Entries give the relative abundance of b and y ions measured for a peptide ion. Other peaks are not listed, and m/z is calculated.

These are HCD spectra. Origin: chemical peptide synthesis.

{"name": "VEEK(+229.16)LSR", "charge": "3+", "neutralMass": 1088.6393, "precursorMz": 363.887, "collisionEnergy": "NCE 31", "peaks": [[175.119, 27, "y(1)"], [229.118, 10, "b(2)"], [262.151, 6, "y(2)"], [366.750, 20, "y(4)++"], [375.235, 8, "y(3)"], [431.271, 82, "y(5)++"], [495.793, 100, "y(6)++"]]}

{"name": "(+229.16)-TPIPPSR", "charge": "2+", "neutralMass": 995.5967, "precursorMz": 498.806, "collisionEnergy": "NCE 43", "peaks": [[175.119, 100, "y(1)"], [228.632, 4, "y(4)++"], [262.151, 5, "y(2)"], [331.218, 80, "b(1)"], [359.204, 13, "y(3)"], [428.271, 4, "b(2)"], [456.257, 86, "y(4)"], [541.355, 95, "b(3)"], [569.341, 4, "y(5)"], [666.393, 80, "y(6)"]]}

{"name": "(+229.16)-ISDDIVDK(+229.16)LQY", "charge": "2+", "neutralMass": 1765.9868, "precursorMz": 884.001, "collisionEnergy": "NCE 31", "peaks": [[310.140, 2, "y(2)"], [343.254, 40, "b(1)"], [430.286, 10, "b(2)"], [545.313, 53, "b(3)"], [660.340, 74, "b(4)"], [672.892, 55, "b(8)++"], [729.434, 73, "b(9)++"], [773.424, 22, "b(5)"], [780.482, 80, "y(4)"], [793.464, 100, "b(10)++"], [872.493, 22, "b(6)"], [895.509, 23, "y(5)"], [987.520, 69, "b(7)"], [994.577, 15, "y(6)"], [1107.661, 30, "y(7)"], [1222.688, 26, "y(8)"], [1337.715, 7, "y(9)"], [1344.777, 2, "b(8)"], [1424.747, 33, "y(10)"], [1457.862, 1, "b(9)"]]}

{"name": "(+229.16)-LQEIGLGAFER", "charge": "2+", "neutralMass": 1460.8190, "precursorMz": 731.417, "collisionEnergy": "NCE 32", "peaks": [[175.119, 100, "y(1)"], [304.162, 7, "y(2)"], [343.254, 75, "b(1)"], [451.230, 5, "y(3)"], [471.313, 37, "b(2)"], [522.267, 5, "y(4)"], [579.289, 17, "y(5)"], [600.355, 69, "b(3)"], [692.373, 8, "y(6)"], [713.440, 41, "b(4)"], [749.394, 41, "y(7)"], [770.461, 36, "b(5)"], [862.478, 43, "y(8)"], [883.545, 26, "b(6)"], [940.567, 24, "b(7)"], [991.521, 25, "y(9)"], [1011.604, 40, "b(8)"], [1119.579, 54, "y(10)"], [1158.672, 16, "b(9)"], [1287.715, 30, "b(10)"]]}

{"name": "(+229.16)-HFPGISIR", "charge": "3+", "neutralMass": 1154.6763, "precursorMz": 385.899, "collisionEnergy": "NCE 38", "peaks": [[175.119, 28, "y(1)"], [184.118, 9, "b(1)++"], [257.652, 2, "b(2)++"], [288.203, 4, "y(2)"], [321.700, 8, "y(6)++"], [334.690, 3, "b(4)++"], [367.229, 100, "b(1)"], [375.235, 25, "y(3)"], [488.319, 12, "y(4)"], [514.298, 23, "b(2)"], [545.341, 57, "y(5)"], [642.393, 23, "y(6)"], [668.372, 3, "b(4)"]]}

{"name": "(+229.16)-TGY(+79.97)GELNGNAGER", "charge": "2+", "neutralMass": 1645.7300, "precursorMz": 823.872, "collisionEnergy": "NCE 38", "peaks": [[175.119, 100, "y(1)"], [304.162, 9, "y(2)"], [331.218, 56, "b(1)"], [361.183, 27, "y(3)"], [388.239, 22, "b(2)"], [432.220, 33, "y(4)"], [546.263, 13, "y(5)"], [603.284, 46, "y(6)"], [631.269, 25, "b(3)"], [688.290, 13, "b(4)"], [717.327, 32, "y(7)"], [817.333, 56, "b(5)"], [830.411, 46, "y(8)"], [930.417, 23, "b(6)"], [959.454, 6, "y(9)"], [1016.476, 26, "y(10)"], [1044.460, 23, "b(7)"], [1101.482, 11, "b(8)"], [1215.524, 15, "b(9)"], [1259.505, 5, "y(11)"], [1286.562, 11, "b(10)"], [1316.527, 24, "y(12)"], [1343.583, 3, "b(11)"], [1472.626, 24, "b(12)"]]}

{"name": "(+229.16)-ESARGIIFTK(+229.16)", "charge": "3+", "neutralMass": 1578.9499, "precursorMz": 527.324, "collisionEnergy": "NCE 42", "peaks": [[337.195, 34, "b(4)++"], [359.213, 22, "b(1)"], [365.706, 13, "b(5)++"], [376.276, 60, "y(1)"], [422.248, 11, "b(6)++"], [446.245, 21, "b(2)"], [477.323, 87, "y(2)"], [478.790, 11, "b(7)++"], [517.282, 24, "b(3)"], [532.345, 2, "y(7)++"], [552.324, 13, "b(8)++"], [567.863, 4, "y(8)++"], [602.848, 9, "b(9)++"], [611.379, 22, "y(9)++"], [624.392, 100, "y(3)"], [673.383, 2, "b(4)"], [730.405, 2, "b(5)"], [737.476, 38, "y(4)"], [843.489, 4, "b(6)"], [850.560, 5, "y(5)"], [907.581, 12, "y(6)"], [956.573, 5, "b(7)"], [1103.641, 2, "b(8)"]]}